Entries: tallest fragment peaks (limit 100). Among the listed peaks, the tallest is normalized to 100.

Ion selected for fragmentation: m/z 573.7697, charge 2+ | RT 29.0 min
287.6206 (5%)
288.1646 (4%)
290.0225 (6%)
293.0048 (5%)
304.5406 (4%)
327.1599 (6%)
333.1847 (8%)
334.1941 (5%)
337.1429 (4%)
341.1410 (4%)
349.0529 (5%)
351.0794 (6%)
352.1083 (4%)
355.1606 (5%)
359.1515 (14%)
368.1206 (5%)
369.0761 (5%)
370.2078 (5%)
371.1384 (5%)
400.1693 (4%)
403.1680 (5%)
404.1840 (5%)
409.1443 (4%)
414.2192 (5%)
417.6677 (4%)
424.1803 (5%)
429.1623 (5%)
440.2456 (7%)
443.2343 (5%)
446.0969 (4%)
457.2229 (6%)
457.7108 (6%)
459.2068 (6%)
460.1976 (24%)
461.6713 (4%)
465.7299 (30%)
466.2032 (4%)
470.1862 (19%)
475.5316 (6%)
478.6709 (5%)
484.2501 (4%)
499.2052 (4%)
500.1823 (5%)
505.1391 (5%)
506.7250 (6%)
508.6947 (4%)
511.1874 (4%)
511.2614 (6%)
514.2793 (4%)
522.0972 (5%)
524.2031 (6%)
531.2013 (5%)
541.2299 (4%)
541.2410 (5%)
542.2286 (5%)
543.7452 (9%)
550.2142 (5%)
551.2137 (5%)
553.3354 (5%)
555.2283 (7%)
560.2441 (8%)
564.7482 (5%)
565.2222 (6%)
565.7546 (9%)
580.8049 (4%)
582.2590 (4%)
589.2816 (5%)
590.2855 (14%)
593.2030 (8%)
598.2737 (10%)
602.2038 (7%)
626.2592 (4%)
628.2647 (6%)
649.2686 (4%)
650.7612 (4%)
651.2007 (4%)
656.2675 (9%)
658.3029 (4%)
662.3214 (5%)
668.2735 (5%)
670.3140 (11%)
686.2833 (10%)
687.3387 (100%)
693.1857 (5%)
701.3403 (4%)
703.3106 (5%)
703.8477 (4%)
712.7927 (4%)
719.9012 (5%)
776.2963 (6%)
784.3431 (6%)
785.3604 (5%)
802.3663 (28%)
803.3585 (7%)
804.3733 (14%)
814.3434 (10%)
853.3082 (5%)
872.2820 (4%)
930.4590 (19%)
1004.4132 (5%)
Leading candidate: TDKDPEQWK, very strong
Modifications: none
Chemical formula: C50H75N13O18
Monoisotopic mass: 1145.5353 Da
Cleavages seen: 6 of 8
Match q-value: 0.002
Neutral mass: 1145.525 Da
Cleavage: one end was not made by the enzyme
Peaks accounted for: 327.1599 is b3-H2O; 333.1847 is y2; 359.1515 is DKD internal; 443.2343 is y3-H2O; 457.2229 is y7-NH3++; 460.1976 is b4; 465.7299 is y7++; 541.2299 is PEQW internal; 590.2855 is y4; 668.2735 is b6-H2O; 670.3140 is y5-NH3; 686.2833 is b6; 687.3387 is y5; 784.3431 is y6-H2O; 802.3663 is y6; 814.3434 is b7; 930.4590 is y7

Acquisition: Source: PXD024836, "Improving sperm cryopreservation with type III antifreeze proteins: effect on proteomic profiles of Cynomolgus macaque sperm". Conditions of this sample: organism: Macaca fascicularis; material: sperm. Proteolytic enzyme: trypsin. The data come from timsTOF Pro.